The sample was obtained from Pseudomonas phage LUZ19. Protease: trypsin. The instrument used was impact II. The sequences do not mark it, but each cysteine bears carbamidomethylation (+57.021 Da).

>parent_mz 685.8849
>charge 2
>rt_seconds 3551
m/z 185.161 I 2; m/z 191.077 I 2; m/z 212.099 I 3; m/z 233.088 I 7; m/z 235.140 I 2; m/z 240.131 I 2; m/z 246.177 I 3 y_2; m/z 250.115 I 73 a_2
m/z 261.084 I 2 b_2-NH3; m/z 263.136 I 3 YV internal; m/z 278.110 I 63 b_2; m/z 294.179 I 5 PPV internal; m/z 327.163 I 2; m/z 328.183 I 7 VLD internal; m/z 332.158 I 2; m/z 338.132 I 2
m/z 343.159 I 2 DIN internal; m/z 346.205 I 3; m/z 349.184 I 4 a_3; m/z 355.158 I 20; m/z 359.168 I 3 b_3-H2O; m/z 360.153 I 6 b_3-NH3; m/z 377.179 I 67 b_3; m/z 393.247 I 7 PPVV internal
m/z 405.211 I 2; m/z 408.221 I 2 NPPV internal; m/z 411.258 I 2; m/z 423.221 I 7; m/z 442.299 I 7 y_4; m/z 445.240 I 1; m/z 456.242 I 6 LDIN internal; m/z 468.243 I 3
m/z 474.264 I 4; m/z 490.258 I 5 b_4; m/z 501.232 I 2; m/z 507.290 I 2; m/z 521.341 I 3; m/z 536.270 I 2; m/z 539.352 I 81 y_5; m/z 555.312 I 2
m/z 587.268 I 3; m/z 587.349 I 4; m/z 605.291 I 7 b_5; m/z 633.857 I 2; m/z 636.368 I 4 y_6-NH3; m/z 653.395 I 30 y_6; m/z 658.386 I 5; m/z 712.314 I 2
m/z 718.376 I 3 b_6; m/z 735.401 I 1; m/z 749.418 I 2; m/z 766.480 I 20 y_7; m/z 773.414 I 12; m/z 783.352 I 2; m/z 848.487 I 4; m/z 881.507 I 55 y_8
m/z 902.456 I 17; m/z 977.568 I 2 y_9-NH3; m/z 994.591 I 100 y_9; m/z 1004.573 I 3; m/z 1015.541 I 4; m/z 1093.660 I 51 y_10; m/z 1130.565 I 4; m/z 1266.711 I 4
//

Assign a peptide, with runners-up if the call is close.
NYVLDINPPVVK
Match confidence: 99%

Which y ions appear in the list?
y2, y4, y5, y6, y7, y8, y9 and y10.

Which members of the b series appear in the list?
b2, b3, b4, b5 and b6.

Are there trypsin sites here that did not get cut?
Missed sites: 0.

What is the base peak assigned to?
That's y_9 at m/z 994.591, in other words the last 9 residues (LDINPPVVK), charge 1+.